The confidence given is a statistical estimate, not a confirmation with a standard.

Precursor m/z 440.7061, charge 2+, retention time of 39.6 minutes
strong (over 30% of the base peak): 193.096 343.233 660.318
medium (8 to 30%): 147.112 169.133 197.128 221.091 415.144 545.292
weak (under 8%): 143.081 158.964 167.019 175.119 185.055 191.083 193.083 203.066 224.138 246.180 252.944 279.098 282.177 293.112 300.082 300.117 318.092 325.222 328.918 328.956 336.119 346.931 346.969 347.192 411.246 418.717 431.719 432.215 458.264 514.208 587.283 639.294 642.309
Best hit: GYDSDPVK
Conf.: confident, 99%
Competing matches: none
Mods: none; Calculated mass: 879.3974 Da; Explained intensity: 86%; Backbone bonds with an ion: 6 of 7; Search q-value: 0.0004
Labelled peaks:
147.112  y1
169.133  int. PV-CO
185.055  int. DS-H2O
193.096  a2
197.128  int. PV
203.066  int. DS
221.091  b2
246.180  y2
279.098  int. YD
300.082  int. DSD-H2O
300.117  int. SDP
318.092  int. DSD
325.222  y3-H2O
336.119  b3
343.233  y3
415.144  int. DSDP
458.264  y4
545.292  y5
642.309  y6-H2O
660.318  y6

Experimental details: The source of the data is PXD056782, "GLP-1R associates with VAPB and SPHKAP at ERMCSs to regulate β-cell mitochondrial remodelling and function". The sample originates from Rattus norvegicus. Sample details: material: beta cell line (insulinoma cells); extract: anti-FLAG co-immunoprecipitate, on-bead tryptic digest. The proteins had been digested by trypsin. The fragmentation method was HCD, and the measurements were made on Q Exactive.